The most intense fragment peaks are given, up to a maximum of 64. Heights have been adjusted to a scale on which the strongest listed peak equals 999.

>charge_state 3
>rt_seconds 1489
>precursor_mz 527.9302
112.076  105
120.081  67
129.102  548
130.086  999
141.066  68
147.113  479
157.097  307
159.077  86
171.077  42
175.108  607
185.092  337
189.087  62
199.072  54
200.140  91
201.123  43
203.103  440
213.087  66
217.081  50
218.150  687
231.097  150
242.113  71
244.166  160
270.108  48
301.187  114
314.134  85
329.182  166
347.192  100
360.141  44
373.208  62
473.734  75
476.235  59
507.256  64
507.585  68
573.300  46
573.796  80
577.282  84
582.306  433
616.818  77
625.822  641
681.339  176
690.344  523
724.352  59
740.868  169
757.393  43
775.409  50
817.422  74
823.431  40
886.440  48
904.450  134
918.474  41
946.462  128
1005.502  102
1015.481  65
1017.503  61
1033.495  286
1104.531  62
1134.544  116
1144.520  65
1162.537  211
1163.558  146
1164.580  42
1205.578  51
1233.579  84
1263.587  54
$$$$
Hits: {"TTESPSRVFTEEAK": 0.99}
Modifications: none
Formula: C67H108N18O26
Calculated monoisotopic mass: 1580.7682 Da
Precursor mass error: +0.4 ppm
Matched intensity: 71%
Measured neutral mass: 1580.769 Da
Order taken from the database: P5-V8
Marked peaks: 147.113 = y1; 218.150 = y2; 347.192 = y3; 476.235 = y4; 577.282 = y5; 724.352 = y6; 582.306 = y10^2; 625.822 = y11^2; 690.344 = y12^2; 740.868 = y13^2; 203.103 = b2; 1005.502 = b9; 129.102 = y1-H2O; 130.086 = y1-NH3; 200.140 = y2-H2O; 201.123 = y2-NH3; 329.182 = y3-H2O; 573.300 = y10-H2O^2; 573.796 = y10-NH3^2; 616.818 = y11-H2O^2; 681.339 = y12-H2O^2; 185.092 = b2-H2O; 314.134 = b3-H2O; 175.108 = a2; 189.087 = internal ES-CO; 199.072 = internal ES-H2O; 213.087 = internal TE-H2O; 217.081 = internal ES; 231.097 = internal TE; 360.141 = internal TEE; 120.081 = imm F

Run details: Sample details: run type: standard. Fragmentation type: HCD. Sample: chemically synthesised peptides.